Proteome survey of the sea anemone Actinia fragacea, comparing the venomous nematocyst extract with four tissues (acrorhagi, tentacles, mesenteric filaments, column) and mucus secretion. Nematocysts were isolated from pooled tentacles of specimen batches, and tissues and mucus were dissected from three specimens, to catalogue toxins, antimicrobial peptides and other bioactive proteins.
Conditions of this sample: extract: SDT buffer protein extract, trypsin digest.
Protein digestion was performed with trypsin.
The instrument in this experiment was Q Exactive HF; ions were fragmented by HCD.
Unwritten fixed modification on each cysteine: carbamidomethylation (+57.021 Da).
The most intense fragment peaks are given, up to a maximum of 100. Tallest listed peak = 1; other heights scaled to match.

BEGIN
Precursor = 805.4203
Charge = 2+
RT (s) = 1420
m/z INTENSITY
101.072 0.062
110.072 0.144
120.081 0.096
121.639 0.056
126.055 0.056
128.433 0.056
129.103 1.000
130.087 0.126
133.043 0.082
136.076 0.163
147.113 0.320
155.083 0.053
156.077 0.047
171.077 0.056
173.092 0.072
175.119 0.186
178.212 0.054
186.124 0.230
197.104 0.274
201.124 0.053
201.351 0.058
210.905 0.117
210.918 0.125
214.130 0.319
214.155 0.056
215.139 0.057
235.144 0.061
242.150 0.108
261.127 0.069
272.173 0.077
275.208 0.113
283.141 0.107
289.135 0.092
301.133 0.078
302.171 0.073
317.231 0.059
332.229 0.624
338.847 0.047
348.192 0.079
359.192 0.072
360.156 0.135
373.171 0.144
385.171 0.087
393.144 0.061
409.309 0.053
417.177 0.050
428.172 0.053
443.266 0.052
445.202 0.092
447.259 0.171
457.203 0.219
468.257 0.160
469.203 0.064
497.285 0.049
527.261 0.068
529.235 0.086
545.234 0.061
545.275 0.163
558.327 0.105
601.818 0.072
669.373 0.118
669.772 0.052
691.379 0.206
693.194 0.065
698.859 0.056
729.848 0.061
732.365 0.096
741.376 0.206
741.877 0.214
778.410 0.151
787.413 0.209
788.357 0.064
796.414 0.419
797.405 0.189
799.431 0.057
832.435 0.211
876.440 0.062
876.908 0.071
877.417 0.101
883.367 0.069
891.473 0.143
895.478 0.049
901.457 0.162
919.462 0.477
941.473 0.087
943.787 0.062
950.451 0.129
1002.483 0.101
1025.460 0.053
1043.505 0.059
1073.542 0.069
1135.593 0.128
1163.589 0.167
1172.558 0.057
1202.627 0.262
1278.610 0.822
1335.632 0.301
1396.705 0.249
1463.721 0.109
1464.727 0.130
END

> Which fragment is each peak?
147.11 y1
275.21 y2
332.23 y3
447.26 y4
691.38 y6
778.41 y7
941.47 y8
1396.71 y13
698.86 y13 2+
214.13 b2
497.29 b5
669.37 b7
832.44 b8
919.46 b9
1163.59 b11
1278.61 b12
1335.63 b13
1463.72 b14
732.37 b14 2+
129.10 y1-H2O
130.09 y1-NH3
197.10 b2-NH3
901.46 b9-H2O
891.47 a9
1135.59 a11
796.41 p-H2O 2+
155.08 internal TA-H2O
173.09 internal TA
186.12 internal GK
201.12 internal VT
359.19 internal SVTA
360.16 internal PFD
417.18 internal PFDG
545.28 internal PFDGK
120.08 imm F
136.08 imm Y
1464.73 b14 iso1

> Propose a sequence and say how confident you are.
GRPSVTAYSPFDGKK (prob. 0.99)